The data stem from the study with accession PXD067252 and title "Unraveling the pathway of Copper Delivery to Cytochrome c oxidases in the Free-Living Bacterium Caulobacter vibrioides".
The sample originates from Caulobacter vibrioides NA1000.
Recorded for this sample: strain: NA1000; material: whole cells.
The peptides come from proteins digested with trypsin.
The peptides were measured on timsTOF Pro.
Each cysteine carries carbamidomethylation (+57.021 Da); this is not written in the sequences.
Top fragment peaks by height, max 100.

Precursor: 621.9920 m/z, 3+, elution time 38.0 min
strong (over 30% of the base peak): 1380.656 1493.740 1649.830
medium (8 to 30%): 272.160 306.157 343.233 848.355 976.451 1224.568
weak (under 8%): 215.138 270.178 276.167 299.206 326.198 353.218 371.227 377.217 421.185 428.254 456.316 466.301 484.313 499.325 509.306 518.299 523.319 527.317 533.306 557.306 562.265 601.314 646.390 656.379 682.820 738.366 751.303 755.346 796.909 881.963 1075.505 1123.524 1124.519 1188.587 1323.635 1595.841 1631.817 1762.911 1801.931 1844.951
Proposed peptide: TIGVLGVTFKPNTDDMR (confident, 99%)
Molecular formula: C81H134N22O26S
Monoisotopic mass: 1862.9560 Da
Precursor error: -1.0 ppm
Bonds covered: 13 of 16
Peak identities:
215.138  b2
272.160  b3
306.157  y2
343.233  a4
353.218  b4-H2O
371.227  b4
377.217  int. TFK
421.185  y3
456.316  a5
466.301  b5-H2O
484.313  b5
523.319  b6-H2O
562.265  y9²⁺
738.366  y13-H2O²⁺
751.303  y6
796.909  y14²⁺
848.355  y7
881.963  y16²⁺
976.451  y8
1123.524  y9
1224.568  y10
1323.635  y11
1380.656  y12
1493.740  y13
1631.817  y15-H2O
1649.830  y15
1762.911  y16